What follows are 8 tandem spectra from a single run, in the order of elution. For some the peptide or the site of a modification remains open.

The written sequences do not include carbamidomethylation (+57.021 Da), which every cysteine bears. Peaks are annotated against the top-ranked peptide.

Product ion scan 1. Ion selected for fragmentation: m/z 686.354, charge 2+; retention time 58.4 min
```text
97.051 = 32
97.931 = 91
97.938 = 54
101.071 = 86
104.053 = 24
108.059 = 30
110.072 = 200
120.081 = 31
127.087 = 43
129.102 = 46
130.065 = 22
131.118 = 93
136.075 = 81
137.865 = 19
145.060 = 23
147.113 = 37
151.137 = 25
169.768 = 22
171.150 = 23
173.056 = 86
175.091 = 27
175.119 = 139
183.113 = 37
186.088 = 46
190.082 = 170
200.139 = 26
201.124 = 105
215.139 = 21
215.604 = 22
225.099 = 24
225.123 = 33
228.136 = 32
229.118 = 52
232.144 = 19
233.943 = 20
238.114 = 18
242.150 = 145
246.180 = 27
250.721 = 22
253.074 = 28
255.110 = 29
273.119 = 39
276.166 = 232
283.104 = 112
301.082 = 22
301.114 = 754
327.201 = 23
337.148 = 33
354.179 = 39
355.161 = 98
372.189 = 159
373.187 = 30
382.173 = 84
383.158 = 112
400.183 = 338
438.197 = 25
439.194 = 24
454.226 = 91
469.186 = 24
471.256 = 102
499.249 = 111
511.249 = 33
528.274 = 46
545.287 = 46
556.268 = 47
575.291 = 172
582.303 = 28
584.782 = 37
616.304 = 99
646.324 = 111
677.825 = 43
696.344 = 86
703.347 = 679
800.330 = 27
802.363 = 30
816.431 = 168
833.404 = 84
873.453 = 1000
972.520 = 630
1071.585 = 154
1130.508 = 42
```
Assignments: y1 (175.119), y5 (575.291), y6 (646.324), y7 (703.347), y8 (816.431), y9 (873.453), y10 (972.520), y11 (1071.585), b2 (173.056), b3 (301.114), b4 (400.183), b5 (499.249), b6 (556.268), y3-NH3 (373.187), b3-H2O (283.104), b4-H2O (382.173), b4-NH3 (383.158), a2 (145.060), a3 (273.119), a4 (372.189), a5 (471.256), a6 (528.274), internal GQ (186.088), internal QV-CO (200.139), internal QV (228.136), internal IGA (242.150), internal QVV (327.201), Imm-Q (101.071)
Likeliest peptide: N[Deamidated]GQVVGIGAGQQSR [98%]
Modifications: deamidation on N1 | Formula: C55H94N20O21 | Share of listed intensity explained: 67% | Source protein: Bifunctional purine biosynthesis protein ATIC (NEMVEDRAFT_v1g170139, A7SFU6) | Residues: 441-454 | Observed mass: 1370.693 Da | Order not shown by the fragments: N1-G2, G10-S13

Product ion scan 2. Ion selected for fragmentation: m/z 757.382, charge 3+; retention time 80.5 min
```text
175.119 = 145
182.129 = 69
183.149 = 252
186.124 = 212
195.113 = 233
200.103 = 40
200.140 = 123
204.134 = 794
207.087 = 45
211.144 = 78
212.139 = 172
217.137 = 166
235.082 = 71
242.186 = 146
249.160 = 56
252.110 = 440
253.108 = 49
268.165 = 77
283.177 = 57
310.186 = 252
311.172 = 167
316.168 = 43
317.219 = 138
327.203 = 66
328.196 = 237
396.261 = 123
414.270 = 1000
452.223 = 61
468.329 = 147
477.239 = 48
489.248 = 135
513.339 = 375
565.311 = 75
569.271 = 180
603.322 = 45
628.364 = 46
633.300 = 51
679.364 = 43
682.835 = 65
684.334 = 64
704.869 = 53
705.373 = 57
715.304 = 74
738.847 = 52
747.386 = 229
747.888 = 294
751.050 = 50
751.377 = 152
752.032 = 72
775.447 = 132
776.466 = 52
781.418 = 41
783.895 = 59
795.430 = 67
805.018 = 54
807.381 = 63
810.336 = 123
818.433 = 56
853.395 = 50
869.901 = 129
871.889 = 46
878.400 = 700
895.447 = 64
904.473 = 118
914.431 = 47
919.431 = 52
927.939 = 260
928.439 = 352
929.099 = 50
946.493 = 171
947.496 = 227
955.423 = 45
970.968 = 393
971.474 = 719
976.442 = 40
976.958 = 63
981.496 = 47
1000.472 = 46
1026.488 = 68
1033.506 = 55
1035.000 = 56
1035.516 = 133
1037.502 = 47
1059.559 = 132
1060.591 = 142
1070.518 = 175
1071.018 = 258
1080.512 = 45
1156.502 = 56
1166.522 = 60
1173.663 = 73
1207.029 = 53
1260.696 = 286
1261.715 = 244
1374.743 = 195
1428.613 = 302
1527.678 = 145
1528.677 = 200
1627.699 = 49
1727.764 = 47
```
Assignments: y2 (204.134), y3 (317.219), y4 (414.270), y5 (513.339), y6 (628.364), y7 (775.447), y8 (904.473), y16^2+ (970.968), y17^2+ (1035.000), y18^2+ (1070.518), b2 (200.140), b3 (328.196), b9^2+ (569.271), b10^2+ (633.300), b11^2+ (682.835), b14^2+ (878.400), b15^2+ (927.939), y2-H2O (186.124), y4-H2O (396.261), y17-NH3^2+ (1026.488), b2-H2O (182.129), b3-H2O (310.186), b3-NH3 (311.172), b12-NH3^2+ (738.847), b14-NH3^2+ (869.901), b15-NH3^2+ (919.431), precursor-NH3^3+ (751.050), internal PIG (268.165), internal PYDRYD (810.336), b15^2+ 13C (928.439), y16^2+ 13C (971.474), y18^2+ 13C (1071.018)
Likeliest peptide: KAQPYDRYDQVEFDVPIGK as its M+2 isotope [99%]
Modifications: none | Formula: C103H154N26O32 | Share of listed intensity explained: 51% | Source protein: Complex I-49kD (NEMVEDRAFT_v1g110807, A7SAD2) | Residues: 253-271 | Observed mass: 2269.124 Da (M+2 peak) | Order not shown by the fragments: P4-D9, G18-K19

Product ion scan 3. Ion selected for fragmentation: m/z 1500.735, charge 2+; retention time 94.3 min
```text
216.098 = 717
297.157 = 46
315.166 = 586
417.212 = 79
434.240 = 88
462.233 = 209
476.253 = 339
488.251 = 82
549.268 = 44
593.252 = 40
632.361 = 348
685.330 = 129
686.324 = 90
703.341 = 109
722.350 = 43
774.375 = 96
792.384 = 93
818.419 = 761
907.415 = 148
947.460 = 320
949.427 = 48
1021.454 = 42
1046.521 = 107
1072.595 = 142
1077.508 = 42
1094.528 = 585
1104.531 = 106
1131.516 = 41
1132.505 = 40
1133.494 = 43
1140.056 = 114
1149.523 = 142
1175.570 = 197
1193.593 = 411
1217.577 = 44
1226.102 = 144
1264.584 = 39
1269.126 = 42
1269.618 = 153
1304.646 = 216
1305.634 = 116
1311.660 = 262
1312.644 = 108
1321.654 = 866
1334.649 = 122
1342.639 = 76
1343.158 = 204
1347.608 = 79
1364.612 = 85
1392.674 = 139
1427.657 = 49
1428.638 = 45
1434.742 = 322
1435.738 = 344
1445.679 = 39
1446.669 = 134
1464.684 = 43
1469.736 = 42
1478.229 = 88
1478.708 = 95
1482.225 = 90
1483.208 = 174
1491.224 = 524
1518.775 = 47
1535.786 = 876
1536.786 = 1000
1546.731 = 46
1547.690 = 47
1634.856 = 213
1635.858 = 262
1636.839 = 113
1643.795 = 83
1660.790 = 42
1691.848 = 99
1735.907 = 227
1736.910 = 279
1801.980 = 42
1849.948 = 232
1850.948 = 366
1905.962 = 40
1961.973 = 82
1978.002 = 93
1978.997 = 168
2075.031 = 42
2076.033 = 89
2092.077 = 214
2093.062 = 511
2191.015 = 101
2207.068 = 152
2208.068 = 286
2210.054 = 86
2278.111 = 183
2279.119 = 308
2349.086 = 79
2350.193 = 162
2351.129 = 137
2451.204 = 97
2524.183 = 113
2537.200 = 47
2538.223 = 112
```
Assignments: y4 (476.253), y5 (632.361), y7 (818.419), y8 (947.460), y9 (1094.528), y10 (1193.593), y11 (1321.654), y12 (1434.742), y13 (1535.786), y14 (1634.856), y15 (1735.907), y16 (1850.948), y17 (1978.997), y18 (2093.062), y19 (2208.068), y19^2+ (1104.531), y20 (2279.119), y20^2+ (1140.056), y21^2+ (1175.570), y22 (2451.204), y22^2+ (1226.102), y23 (2538.223), y23^2+ (1269.618), y24^2+ (1343.158), y25^2+ (1392.674), b2 (216.098), b3 (315.166), b4 (462.233), b5 (549.268), b8 (792.384), b9 (907.415), b10 (1021.454), b11 (1149.523), b14 (1464.684), b23 (2524.183), y9-NH3 (1077.508), y11-NH3 (1304.646), y13-NH3 (1518.775), y17-NH3 (1961.973), y18-H2O (2075.031), y18-NH3 (2076.033), y19-NH3 (2191.015), y22-NH3^2+ (1217.577), y24-NH3^2+ (1334.649), b3-H2O (297.157), b7-H2O (703.341), b8-H2O (774.375), b11-H2O (1131.516), b11-NH3 (1132.505), b13-H2O (1347.608), b14-H2O (1446.669), b15-H2O (1547.690), b16-H2O (1660.790), a4 (434.240), precursor-H2O^2+ (1491.224), y12 13C (1435.738), y13 13C (1536.786), y14 13C (1635.858), y15 13C (1736.910)
Likeliest peptide: SQVFSTAADNQN[Deamidated]TVTIQVFEGERPMTK as its M+1 isotope [80%]; or SQVFSTAADNQ[Deamidated]NTVTIQVFEGERPMTK as its M+1 isotope [5%]
Source protein: Endoplasmic reticulum chaperone BIP (NEMVEDRAFT_v1g216823, A7SSL5) | Residues: 452-478 | Observed mass: 2999.455 Da (M+1 peak)

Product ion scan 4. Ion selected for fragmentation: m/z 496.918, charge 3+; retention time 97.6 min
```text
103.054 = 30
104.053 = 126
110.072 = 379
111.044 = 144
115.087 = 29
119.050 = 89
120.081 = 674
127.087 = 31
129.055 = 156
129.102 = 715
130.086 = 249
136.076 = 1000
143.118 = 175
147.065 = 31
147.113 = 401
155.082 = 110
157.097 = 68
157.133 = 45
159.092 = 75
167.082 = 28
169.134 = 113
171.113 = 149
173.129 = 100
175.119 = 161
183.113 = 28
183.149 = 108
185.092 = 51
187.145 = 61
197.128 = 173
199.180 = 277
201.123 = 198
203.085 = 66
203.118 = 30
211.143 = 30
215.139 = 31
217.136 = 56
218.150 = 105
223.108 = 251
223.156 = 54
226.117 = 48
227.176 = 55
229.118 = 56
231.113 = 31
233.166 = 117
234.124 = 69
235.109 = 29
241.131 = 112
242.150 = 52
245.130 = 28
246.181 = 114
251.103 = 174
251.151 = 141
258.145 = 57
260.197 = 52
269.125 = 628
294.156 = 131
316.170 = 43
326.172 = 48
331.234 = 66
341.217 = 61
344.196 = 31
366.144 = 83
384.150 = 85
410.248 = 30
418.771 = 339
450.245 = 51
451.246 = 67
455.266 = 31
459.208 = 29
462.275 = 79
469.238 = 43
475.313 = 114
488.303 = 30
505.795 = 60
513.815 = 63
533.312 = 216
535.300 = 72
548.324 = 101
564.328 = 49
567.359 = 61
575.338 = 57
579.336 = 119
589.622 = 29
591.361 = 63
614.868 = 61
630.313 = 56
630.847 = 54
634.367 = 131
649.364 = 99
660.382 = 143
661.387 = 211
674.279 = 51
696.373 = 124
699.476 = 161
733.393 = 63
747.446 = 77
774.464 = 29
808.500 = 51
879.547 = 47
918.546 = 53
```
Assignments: y1 (147.113), y2 (218.150), y3 (331.234), y4 (462.275), y5 (533.312), y6 (696.373), b5 (630.313), y1-H2O (129.102), y1-NH3 (130.086), y2-NH3 (201.123), b2-H2O (241.131), internal AML (316.170), internal SEIE (459.208), Imm-M (104.053), Imm-Y (136.076)
Likeliest peptide: [Carbamyl]-KSEIEYYAMLAK [60%]; or K[Carbamyl]SEIEYYAMLAK [25%]
Source protein: Large ribosomal subunit protein eL30 (NEMVEDRAFT_v1g180772, A7RQD8) | Residues: 57-68 | Observed mass: 1487.732 Da

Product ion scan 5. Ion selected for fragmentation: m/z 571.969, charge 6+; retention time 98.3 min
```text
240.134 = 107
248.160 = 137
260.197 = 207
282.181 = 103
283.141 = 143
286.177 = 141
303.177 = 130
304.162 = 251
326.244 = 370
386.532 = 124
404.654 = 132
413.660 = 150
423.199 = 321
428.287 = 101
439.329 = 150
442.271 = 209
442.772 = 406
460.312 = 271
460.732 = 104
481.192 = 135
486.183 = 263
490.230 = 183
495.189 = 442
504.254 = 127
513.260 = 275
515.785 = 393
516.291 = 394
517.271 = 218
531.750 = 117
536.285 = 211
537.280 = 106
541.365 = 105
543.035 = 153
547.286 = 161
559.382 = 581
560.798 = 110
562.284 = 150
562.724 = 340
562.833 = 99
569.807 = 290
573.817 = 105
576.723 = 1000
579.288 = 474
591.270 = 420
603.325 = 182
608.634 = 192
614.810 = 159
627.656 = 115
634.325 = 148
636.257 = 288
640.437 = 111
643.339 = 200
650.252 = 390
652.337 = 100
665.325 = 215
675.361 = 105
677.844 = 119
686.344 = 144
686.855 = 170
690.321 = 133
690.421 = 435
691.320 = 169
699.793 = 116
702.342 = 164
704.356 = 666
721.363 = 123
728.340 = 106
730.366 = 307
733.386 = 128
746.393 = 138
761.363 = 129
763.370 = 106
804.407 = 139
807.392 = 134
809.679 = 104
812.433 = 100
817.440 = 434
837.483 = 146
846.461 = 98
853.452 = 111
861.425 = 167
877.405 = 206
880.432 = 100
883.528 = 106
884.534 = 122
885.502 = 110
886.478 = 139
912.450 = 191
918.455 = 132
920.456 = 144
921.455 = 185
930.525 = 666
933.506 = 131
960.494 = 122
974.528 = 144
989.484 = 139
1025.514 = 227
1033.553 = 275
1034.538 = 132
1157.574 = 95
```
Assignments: y6 (675.361), y7 (804.407), y8 (861.425), y9 (918.455), y10 (989.484), y12 (1157.574), y12^2+ (579.288), y12^3+ (386.532), y13^2+ (614.810), b9 (920.456), b9^2+ (460.732), b10 (1033.553), b10^2+ (517.271), b11^2+ (573.817), b9 13C (921.455)
Likeliest peptide: ALQGHNIADLILSAGAPGAGGAVAAAPAAGGEAKAEEK as its M+2 isotope [90%]
Modifications: none | Formula: C147H242N44O50 | Share of listed intensity explained: 12% | Source protein: Large ribosomal subunit protein P1 (NEMVEDRAFT_v1g186829, A7S837) | Residues: 50-87 | Observed mass: 3425.770 Da (M+2 peak) | Order not shown by the fragments: A1-D9, L12-A25, P27-A28, A33-K38

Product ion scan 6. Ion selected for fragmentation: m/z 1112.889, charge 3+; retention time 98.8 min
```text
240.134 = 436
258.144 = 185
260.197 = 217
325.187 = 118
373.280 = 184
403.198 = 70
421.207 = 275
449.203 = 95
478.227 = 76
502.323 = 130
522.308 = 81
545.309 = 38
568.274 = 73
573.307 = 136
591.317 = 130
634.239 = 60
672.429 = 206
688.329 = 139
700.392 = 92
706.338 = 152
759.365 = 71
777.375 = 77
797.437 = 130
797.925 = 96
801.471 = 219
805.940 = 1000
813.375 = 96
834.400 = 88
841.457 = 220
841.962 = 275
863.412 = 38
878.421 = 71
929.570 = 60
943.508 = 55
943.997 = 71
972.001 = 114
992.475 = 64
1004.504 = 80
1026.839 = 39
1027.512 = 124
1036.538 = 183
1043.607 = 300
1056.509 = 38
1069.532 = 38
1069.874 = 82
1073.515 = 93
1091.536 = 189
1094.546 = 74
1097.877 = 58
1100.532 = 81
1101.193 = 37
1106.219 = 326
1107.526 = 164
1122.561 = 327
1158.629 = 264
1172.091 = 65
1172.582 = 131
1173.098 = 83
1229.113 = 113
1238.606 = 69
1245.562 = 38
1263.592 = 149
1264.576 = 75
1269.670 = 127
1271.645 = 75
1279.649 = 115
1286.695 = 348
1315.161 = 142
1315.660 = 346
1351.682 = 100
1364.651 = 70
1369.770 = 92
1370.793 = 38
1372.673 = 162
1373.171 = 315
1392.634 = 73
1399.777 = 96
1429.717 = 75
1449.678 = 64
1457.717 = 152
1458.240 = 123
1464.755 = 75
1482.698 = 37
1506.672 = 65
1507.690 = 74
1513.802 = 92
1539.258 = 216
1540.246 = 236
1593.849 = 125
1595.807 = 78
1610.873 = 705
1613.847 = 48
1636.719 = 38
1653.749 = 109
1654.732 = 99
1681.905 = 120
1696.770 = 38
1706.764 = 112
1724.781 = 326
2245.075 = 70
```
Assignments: y2 (260.197), y3 (373.280), y4 (502.323), y6 (672.429), y7 (801.471), y8 (929.570), y9 (1043.607), y9^2+ (522.308), y10 (1158.629), y11 (1286.695), y12 (1399.777), y12^2+ (700.392), y13 (1513.802), y14 (1610.873), y14^2+ (805.940), y15 (1681.905), y15^2+ (841.457), y17^2+ (943.508), y18^2+ (972.001), y19^2+ (1036.538), y21^2+ (1122.561), y22^2+ (1172.091), y23^2+ (1229.113), y24^2+ (1279.649), y25^2+ (1315.161), y26^2+ (1372.673), y28^2+ (1457.717), y29^2+ (1539.258), b2 (258.144), b3 (421.207), b4 (478.227), b5 (591.317), b6 (706.338), b7 (777.375), b8 (878.421), b9 (992.475), b10 (1091.536), b12 (1263.592), b13 (1392.634), b15 (1506.672), b16 (1653.749), b17 (1724.781), y11-NH3 (1269.670), y14-NH3 (1593.849), y14-NH3^2+ (797.437), b2-H2O (240.134), b3-H2O (403.198), b5-H2O (573.307), b6-H2O (688.329), b7-H2O (759.365), b10-H2O (1073.515), b12-H2O (1245.562), b16-NH3 (1636.719), b17-H2O (1706.764), a17 (1696.770), precursor-H2O^3+ (1106.219), internal PNI (325.187), internal YGID (449.203), internal PNIQD (568.274), y15^2+ 13C (841.962), y25^2+ 13C (1315.660), y26^2+ 13C (1373.171)
Likeliest peptide: EKYGIDATNVGDEGGFAPNIQDNKEGLELLK as its M+2 isotope [99%]
Modifications: none | Formula: C145H228N38O52 | Share of listed intensity explained: 79% | Source protein: Enolase (NEMVEDRAFT_v1g229475, A7S5Z0) | Residues: 198-228 | Observed mass: 3335.645 Da (M+2 peak) | Order not shown by the fragments: E1-K2, G11-D12, G26-L27, L30-K31

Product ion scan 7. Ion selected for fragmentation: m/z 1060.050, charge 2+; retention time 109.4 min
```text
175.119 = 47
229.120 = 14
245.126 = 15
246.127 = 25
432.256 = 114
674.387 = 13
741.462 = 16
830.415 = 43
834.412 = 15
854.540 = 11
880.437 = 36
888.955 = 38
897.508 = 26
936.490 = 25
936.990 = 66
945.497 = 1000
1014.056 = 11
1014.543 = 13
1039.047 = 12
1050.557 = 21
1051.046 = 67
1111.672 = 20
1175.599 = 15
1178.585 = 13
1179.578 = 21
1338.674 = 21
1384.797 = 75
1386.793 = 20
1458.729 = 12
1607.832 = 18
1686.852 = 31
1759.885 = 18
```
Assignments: y1 (175.119), y4 (432.256), y6 (674.387), y7 (834.412), y10 (1175.599), y11 (1338.674), y15^2+ (888.955), y16^2+ (945.497), b2 (229.120), b14 (1686.852), y2-NH3 (245.126), y15-NH3 (1759.885), y15-NH3^2+ (880.437), y16-H2O^2+ (936.490), y16-NH3^2+ (936.990), precursor-H2O^2+ (1050.557), precursor-NH3^2+ (1051.046)
Likeliest peptide: IDIPANRYDLLCLEGLSR as its M+1 isotope [90%]
Modifications: only the fixed ones | Formula: C92H152N26O29S | Share of listed intensity explained: 82% | Source protein: Phenylalanine--tRNA ligase beta subunit (NEMVEDRAFT_v1g188942, A7SEN4) | Residues: 58-75 | Observed mass: 2118.085 Da (M+1 peak) | Order not shown by the fragments: I1-D2, P4-R7, D9-L11, L13-E14, G15-S17

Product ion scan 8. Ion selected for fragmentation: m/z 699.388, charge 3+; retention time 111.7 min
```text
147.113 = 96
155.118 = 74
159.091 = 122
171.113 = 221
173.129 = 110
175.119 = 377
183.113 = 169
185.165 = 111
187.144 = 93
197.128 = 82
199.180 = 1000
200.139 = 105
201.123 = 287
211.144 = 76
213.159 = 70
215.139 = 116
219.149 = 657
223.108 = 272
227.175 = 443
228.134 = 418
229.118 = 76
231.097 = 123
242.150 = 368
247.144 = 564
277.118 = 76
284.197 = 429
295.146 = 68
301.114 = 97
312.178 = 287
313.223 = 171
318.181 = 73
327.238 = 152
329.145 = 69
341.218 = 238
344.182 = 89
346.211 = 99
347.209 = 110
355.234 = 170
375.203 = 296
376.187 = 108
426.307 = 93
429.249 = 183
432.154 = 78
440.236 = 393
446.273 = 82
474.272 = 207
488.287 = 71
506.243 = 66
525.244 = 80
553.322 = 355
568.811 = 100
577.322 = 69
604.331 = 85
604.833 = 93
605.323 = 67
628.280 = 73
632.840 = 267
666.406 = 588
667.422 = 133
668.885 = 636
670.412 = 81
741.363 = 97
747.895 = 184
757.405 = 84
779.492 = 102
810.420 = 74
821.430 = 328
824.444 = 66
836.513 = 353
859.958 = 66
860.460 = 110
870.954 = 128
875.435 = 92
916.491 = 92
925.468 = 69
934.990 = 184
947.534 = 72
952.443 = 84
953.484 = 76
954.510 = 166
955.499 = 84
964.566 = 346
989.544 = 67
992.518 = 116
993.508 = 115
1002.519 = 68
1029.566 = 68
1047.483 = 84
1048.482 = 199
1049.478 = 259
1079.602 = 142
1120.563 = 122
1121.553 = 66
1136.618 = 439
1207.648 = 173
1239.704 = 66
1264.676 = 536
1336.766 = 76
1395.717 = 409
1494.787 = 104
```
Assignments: y1 (147.113), y4 (429.249), y6 (670.412), y8 (916.491), y9 (1029.566), y11 (1239.704), y12 (1336.766), y12^2+ (668.885), b3 (329.145), b9 (953.484), b6-H2O (628.280), b7-H2O (741.363)
Likeliest peptide: QEAVSMIPPLLMDIKPGQK as its M+1 isotope [40%]
Observed mass: 2095.142 Da (M+1 peak)

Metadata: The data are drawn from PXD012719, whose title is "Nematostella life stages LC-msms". The sample was prepared from Nematostella vectensis. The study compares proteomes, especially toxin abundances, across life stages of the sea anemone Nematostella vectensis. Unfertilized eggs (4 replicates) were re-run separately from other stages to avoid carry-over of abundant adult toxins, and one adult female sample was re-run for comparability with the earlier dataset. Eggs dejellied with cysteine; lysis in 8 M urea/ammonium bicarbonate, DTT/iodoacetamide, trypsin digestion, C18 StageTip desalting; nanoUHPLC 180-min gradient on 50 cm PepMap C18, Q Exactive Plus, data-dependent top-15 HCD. Proteolysis was carried out with trypsin. Fragmented by HCD.